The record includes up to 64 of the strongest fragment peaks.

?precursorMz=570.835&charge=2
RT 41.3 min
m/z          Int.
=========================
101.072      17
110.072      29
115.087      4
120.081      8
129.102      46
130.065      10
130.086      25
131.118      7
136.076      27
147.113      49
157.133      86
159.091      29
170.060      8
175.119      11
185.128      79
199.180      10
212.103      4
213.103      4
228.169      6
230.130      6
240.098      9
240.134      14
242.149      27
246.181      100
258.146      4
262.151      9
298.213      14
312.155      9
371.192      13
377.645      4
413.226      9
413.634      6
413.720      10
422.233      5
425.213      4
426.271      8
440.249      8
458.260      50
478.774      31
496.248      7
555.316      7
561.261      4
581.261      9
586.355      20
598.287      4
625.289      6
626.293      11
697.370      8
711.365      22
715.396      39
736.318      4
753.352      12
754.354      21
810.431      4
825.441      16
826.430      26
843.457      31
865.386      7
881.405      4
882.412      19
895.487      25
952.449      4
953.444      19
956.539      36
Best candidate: ALLQEKPDVK (almost certain, 99%)
Modifications: none | Chemical formula: C51H89N13O16 | Explained intensity: 70% | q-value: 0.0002 | Organism: Aedes aegypti | Measured neutral mass: 1139.655 Da
Annotated peaks:
- 246.18: y2
- 157.13: a2
- 185.13: b2
- 458.26: y4
- 147.11: y1
- 129.10: y1-H2O
- 715.40: y6
- 956.54: y8
- 478.77: y8++
- 843.46: y7
- 242.15: internal LQ
- 826.43: y7-NH3
- 895.49: b8
- 130.09: y1-NH3
- 586.36: y5
- 101.07: imm Q
- 825.44: y7-H2O
- 240.13: internal EK-H2O
- 298.21: b3
- 371.19: internal LQE
- 413.72: y7-NH3++
- 312.16: internal PDV
- 413.23: y7-H2O++
- 426.27: b4
- 440.25: y4-H2O
- 555.32: b5
- 228.17: y2-H2O
- 422.23: y7++
- 258.15: internal EK

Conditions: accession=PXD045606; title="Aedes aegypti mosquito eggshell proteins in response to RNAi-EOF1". Material from Aedes aegypti aegypti was analysed. Sample details: material: eggshell from mature ovarian follicles; extract: 6 M guanidine hydrochloride extraction, gel band; time: 4 days after blood meal. The digesting enzyme was trypsin. Acquired on Q Exactive Plus.